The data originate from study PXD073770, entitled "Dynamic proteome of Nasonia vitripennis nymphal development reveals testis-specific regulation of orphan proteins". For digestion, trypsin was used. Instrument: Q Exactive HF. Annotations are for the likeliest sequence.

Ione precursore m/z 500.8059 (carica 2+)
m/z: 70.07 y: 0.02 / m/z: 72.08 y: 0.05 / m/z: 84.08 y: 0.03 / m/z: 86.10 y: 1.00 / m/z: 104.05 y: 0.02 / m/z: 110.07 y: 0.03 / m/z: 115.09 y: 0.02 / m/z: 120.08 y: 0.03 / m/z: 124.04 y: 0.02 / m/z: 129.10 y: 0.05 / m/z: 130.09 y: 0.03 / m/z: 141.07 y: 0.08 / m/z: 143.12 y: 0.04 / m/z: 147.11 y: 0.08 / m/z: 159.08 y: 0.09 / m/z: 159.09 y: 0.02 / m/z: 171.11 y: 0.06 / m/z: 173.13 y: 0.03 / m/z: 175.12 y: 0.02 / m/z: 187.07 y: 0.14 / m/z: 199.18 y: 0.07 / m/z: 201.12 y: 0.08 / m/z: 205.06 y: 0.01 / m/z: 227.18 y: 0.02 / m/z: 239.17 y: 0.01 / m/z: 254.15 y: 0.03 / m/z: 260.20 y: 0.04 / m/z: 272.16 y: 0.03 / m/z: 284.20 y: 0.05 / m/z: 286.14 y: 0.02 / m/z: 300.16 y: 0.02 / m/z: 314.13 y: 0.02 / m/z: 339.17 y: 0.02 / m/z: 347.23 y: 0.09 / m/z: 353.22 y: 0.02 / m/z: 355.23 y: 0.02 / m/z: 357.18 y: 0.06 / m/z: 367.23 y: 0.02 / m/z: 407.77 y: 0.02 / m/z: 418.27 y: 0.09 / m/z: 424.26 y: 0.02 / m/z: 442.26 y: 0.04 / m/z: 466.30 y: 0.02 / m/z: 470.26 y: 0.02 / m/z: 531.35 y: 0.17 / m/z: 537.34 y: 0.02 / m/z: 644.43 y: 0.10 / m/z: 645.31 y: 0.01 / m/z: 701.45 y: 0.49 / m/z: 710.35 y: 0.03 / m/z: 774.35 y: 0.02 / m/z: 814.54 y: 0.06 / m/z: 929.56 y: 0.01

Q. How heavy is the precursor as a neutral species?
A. Mass (neutral) 999.597 Da, computed as (m/z − 1.00728) × 2.

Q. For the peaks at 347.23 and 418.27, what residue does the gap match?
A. The difference is 71.04, which corresponds to alanine (A), residue mass 71.04.

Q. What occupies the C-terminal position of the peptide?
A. Lysine (K).

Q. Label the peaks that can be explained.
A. 86.10: imm L/I, 701.45: y7, 531.35: y5, 187.07: b2, 644.43: y6, 159.08: a2, 418.27: y4, 347.23: y3, 147.11: y1, 201.12: internal SI, 199.18: internal IL-CO, 171.11: internal IG, 357.18: b4, 814.54: y8, 129.10: y1-H2O, 284.20: internal IGI, 143.12: internal IG-CO, 260.20: y2, 442.26: a5, 173.13: internal SI-CO, 272.16: a3, 84.08: imm K-NH3, 130.09: y1-NH3, 227.18: internal IL, 470.26: b5, 355.23: internal GILA, 339.17: b4-H2O, 300.16: b3, 286.14: internal DIG, 407.77: y8++, 929.56: y9

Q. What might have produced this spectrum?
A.
* ADIGILASIK (prob. 99%)

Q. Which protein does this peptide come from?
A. Proton channel OtopLc (A0A7M7Q540), residues 461 to 470; number of other genes with the same peptide: 14.

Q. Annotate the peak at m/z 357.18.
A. m/z 357.18 = b4; the first 4 residues (ADIG), charge 1+.

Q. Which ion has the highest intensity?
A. mz=86.10; ion=imm L/I; description=the immonium ion of leucine or isoleucine

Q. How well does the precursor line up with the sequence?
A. Computed m/z 500.8055, giving +0.8 ppm error.